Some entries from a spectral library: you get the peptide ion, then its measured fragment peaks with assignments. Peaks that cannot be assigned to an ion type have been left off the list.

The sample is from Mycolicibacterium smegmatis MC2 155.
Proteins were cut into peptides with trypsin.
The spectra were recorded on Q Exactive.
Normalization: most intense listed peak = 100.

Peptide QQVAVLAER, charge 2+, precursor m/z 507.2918
72.082 59 immonium V
84.045 39 immonium E-H2O
86.097 100 immonium L/I
101.072 17 a1
158.093 14 y1-NH3
175.119 60 y1
239.118 11 b2-H2O
240.098 24 b2-NH3
299.171 26 internal-QVA
339.166 15 b3-NH3
488.284 19 y4
498.284 11 parent-H2O++
587.350 15 y5
658.385 25 y6
757.452 13 y7
Probability: 0.99

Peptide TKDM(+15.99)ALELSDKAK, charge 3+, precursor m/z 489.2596
102.056 18 immonium E
129.103 100 y1-H2O
130.087 9 y1-NH3
147.114 12 y1
200.141 6 y2-H2O
218.152 14 y2
230.151 5 b2
274.657 5 y5++
313.152 5 internal-SDK-H2O
327.168 5 b3-H2O
331.163 6 internal-SDK
334.111 20 internal-DM(+15.99)A
345.178 4 b3
346.248 17 y3
386.716 4 y7-H2O++
402.201 14 internal-SDKA
447.195 4 internal-DM(+15.99)AL
461.277 8 y4
499.254 7 b5-CH4SO
535.254 4 a5
545.241 5 b5-H2O
548.307 42 y5
563.252 24 b5
612.335 5 b6-CH4SO
661.393 20 y6
676.341 7 b6
772.428 10 y7-H2O
790.435 17 y7
805.373 7 b7
Probability: 0.99

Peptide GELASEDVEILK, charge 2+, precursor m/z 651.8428
102.055 25 immonium E
129.103 25 y1-H2O
130.087 17 y1-NH3
147.113 32 y1
159.077 65 a2
187.072 100 b2
260.197 27 y2
300.156 84 b3
332.109 25 internal-SED
342.202 9 internal-VEI
344.146 15 internal-EDV
373.281 15 y3
431.177 11 internal-SEDV
502.324 13 y4
601.396 13 y5
716.423 15 y6
845.464 19 y7
932.495 52 y8
1003.537 42 y9
Probability: 0.99

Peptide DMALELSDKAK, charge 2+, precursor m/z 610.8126
86.097 81 immonium L/I
102.056 7 immonium E
104.053 8 immonium M
129.103 52 y1-H2O
130.087 8 y1-NH3
147.113 10 y1
201.125 7 y2-NH3
218.151 9 y2
219.080 100 a2
247.075 96 b2
318.112 50 b3
331.162 8 internal-SDK
346.245 17 y3
402.200 7 internal-SDKA
548.305 21 y5
661.388 24 y6
772.424 11 y7-H2O
790.431 30 y7
903.517 18 y8
974.552 17 y9
Probability: 0.99

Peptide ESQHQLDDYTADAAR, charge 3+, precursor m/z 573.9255
136.076 100 immonium Y
158.093 17 y1-NH3
159.100 9 y3++
175.119 52 y1
199.071 9 b2-H2O
229.129 11 y2-NH3
231.061 9 internal-DD
246.155 10 y2
258.108 8 internal-ADA
266.126 14 internal-QH
288.118 8 internal-TAD
317.194 82 y3
329.148 18 internal-ADAA
432.221 56 y4
464.189 23 b4-H2O
481.217 15 internal-SQHQ
482.204 13 b4
494.239 8 internal-HQLD
503.258 99 y5
592.247 39 b5-H2O
604.305 93 y6
609.265 12 b10++
610.258 17 b5
705.338 14 b6-H2O
767.373 17 y7
882.392 9 y8
935.388 30 b8-H2O
953.392 26 b8
Probability: 0.99